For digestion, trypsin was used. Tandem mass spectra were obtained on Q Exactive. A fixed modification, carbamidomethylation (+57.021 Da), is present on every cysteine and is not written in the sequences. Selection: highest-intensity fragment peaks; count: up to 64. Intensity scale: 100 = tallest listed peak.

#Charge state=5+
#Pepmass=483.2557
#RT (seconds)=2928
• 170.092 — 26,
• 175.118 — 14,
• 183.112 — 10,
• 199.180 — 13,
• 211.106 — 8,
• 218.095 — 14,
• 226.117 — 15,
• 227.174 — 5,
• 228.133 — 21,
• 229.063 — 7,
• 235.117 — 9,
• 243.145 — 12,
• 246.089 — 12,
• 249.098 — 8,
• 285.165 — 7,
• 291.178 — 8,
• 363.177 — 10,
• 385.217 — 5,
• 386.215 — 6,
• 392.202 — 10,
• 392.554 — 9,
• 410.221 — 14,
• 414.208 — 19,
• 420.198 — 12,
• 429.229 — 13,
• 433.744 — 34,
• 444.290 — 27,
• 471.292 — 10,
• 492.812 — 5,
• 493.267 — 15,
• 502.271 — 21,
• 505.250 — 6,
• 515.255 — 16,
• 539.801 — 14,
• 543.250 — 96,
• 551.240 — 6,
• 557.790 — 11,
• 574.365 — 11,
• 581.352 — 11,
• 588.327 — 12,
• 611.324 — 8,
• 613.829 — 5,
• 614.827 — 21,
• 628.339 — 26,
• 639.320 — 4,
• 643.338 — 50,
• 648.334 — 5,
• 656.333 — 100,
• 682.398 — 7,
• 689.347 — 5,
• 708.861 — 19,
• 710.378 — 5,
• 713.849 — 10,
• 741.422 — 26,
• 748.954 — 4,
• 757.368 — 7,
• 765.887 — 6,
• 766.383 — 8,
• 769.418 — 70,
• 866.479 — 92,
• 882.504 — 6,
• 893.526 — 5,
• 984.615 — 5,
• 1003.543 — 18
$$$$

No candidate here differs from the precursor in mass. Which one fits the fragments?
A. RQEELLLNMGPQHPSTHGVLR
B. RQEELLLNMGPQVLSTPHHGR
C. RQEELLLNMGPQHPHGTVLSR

Candidate A: RQEELLLNMGPQHPSTHGVLR.

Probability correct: 99%
Identified fragments:
| m/z | ion |
|---|---|
| 175.118 | y1 |
| 199.180 | internal LL-28 |
| 218.095 | internal NM-28 |
| 226.117 | internal PQ |
| 227.174 | internal LL |
| 228.133 | internal LN |
| 235.117 | internal HP |
| 246.089 | internal NM |
| 285.165 | b2 |
| 291.178 | y5^2+ |
| 363.177 | internal PQH |
| 385.217 | b6^2+ |
| 386.215 | a3 |
| 410.221 | y11^3+ |
| 414.208 | b3 |
| 420.198 | internal GPQH |
| 429.229 | y12^3+ |
| 433.744 | y8^2+ |
| 444.290 | y4 |
| 493.267 | y9-18^2+ |
| 502.271 | y9^2+ |
| 515.255 | a4 |
| 543.250 | b4 |
| 557.790 | y10-17^2+ |
| 581.352 | y5 |
| 614.827 | y11^2+ |
| 628.339 | a5 |
| 643.338 | y12^2+ |
| 656.333 | b5 |
| 682.398 | y6 |
| 708.861 | y13^2+ |
| 741.422 | a6 |
| 757.368 | y14-17^2+ |
| 765.887 | y14^2+ |
| 766.383 | y14^2+ isotope |
| 769.418 | b6 |
| 866.479 | y8 |
| 882.504 | b7 |
| 1003.543 | y9 |